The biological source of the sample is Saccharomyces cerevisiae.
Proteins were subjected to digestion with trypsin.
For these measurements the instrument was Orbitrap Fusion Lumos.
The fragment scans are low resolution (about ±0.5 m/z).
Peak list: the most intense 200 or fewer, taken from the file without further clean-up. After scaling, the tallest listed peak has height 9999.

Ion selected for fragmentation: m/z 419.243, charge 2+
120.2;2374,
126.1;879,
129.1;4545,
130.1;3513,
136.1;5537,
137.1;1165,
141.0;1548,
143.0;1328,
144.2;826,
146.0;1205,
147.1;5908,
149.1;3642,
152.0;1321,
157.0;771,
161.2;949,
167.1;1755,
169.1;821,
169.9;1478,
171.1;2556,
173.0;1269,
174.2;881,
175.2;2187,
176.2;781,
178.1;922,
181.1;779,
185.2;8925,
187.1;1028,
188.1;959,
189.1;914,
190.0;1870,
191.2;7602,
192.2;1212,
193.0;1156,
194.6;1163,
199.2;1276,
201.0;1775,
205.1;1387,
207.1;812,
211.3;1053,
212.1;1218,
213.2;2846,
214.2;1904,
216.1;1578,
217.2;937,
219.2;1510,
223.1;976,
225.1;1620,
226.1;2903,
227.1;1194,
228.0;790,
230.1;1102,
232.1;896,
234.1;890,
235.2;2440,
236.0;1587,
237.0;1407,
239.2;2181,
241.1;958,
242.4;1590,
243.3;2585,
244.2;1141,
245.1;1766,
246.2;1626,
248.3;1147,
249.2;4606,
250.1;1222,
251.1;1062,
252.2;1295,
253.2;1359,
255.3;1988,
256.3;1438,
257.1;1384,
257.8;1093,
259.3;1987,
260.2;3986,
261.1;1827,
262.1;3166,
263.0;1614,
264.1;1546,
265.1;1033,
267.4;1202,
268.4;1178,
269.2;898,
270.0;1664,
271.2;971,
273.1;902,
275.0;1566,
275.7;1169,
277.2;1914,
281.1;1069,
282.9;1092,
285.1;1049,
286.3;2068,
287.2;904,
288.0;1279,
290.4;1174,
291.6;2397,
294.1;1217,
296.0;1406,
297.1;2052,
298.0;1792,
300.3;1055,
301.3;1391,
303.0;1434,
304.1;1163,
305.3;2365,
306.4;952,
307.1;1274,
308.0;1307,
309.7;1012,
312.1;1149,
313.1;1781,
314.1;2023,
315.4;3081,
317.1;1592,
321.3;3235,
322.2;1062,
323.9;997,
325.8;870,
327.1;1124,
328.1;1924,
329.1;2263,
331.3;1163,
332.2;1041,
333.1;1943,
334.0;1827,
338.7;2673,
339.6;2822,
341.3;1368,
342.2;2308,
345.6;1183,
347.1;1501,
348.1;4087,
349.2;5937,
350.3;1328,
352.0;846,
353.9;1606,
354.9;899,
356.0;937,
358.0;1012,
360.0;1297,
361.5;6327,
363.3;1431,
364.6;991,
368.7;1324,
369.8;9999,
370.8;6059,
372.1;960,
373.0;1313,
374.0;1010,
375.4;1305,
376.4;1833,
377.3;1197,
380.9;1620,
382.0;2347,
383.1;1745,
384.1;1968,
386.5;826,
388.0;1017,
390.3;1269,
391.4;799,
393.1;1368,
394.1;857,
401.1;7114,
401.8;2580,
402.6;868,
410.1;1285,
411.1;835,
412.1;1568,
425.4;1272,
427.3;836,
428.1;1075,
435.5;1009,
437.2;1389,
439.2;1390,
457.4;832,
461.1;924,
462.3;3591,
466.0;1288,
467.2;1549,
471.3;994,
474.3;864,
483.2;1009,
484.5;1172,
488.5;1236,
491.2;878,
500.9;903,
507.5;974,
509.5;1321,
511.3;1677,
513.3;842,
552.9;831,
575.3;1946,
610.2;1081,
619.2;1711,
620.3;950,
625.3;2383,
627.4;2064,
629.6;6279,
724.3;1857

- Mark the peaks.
  147.1	y1
262.1	y2
349.2	y3
462.3	y4
625.3	y5
724.3	y6
213.2	b2
129.1	y1-18
185.2	a2
348.1	a3
136.1	imm Y
350.3	y3 iso1

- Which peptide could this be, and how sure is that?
  IVYISDK
Conf.: 99%
Alternative assignments: none in contention